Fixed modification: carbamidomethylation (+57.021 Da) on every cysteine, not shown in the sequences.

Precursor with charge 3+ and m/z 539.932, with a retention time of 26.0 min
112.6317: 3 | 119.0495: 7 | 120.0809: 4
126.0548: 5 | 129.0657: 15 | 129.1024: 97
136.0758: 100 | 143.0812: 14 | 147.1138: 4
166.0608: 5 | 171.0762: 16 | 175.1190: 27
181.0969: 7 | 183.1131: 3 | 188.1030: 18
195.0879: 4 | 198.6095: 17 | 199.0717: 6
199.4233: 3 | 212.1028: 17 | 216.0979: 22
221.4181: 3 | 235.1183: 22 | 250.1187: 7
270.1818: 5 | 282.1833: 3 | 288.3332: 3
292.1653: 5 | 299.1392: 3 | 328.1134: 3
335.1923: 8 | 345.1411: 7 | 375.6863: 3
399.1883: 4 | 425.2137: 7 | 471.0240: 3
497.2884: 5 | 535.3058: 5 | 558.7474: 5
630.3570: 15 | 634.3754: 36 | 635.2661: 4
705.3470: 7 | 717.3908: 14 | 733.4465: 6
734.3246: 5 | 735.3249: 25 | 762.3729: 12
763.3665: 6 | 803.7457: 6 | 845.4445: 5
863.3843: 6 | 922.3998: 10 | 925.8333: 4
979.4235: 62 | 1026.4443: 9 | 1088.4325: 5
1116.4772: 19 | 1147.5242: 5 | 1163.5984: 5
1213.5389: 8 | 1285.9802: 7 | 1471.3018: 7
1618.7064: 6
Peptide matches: {"YKLPHGCGTNSVER": 0.99}
PTMs: only the fixed ones
Theoretical neutral mass: 1616.7729 Da
Intensity explained: 32%
Cleavages seen: 8 of 13
Peak assignments:
mz,ion
136.0758,immonium Y
175.1190,y1
292.1653,b2
558.7474,y10++
705.3470,y6
762.3729,y7
922.3998,y8
979.4235,y9
1116.4772,y10
1213.5389,y11

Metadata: The sample analysed here came from Schistosoma mansoni. Experimental condition: material: esophageal fragment; time: adult, 45 days after mouse infection. Protease for the digest: trypsin.